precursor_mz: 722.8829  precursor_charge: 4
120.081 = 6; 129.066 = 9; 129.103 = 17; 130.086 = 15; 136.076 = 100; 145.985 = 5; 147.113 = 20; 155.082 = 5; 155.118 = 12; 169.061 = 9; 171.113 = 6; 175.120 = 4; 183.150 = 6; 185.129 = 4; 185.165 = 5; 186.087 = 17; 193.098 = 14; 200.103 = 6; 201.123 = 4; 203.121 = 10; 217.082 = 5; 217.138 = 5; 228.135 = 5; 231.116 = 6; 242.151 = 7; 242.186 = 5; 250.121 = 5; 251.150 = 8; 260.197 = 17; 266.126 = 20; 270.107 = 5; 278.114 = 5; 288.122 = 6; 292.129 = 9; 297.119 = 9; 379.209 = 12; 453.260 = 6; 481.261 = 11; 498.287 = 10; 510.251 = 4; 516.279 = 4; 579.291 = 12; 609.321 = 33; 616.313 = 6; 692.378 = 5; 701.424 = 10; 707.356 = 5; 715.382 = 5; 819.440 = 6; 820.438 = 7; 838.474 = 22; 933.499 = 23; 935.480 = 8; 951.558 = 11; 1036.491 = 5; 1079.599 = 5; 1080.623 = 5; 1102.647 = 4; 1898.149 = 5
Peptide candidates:
1. VMIHQPLGGYQGQATDIQIHAQEILK 90%
Mods: none | Monoisotopic mass: 2887.5014 Da | Precursor mass error: +0.4 ppm | Intensity explained: 69% | Bonds covered: 10 of 25 | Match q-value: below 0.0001 | Organism: Proteus mirabilis | Observed mass: 2887.502 Da | Order taken from the database: V1-M2, I3-H4, P6-L7, Y10-Q18, A21-I24
Assigned peaks:
y1-H2O 129.10
y1-NH3 130.09
imm. Y 136.08
y1 147.11
int(LG) 171.11
int(QG) 186.09
int(QA) 200.10
a2 203.12
int(TD) 217.08
int(LGG) 228.14
b2 231.12
int(IQ) 242.15
y2-H2O 242.19
int(IH) 251.15
y2 260.20
int(HQ) 266.13
int(ATD-H2O) 270.11
int(GGY) 278.11
int(ATD) 288.12
int(YQ) 292.13
int(IHQ) 379.21
b4 481.26
int(MIHQ) 510.25
b5 609.32
int(PLGGYQ) 616.31
y6 701.42
b7 819.44
y7 838.47
b9 933.50
y8 951.56

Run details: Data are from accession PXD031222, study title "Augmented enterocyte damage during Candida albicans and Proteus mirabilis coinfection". Organisms in this study: Candida albicans and Proteus mirabilis HI4320. enzyme=trypsin. Analysis was carried out on Q Exactive HF.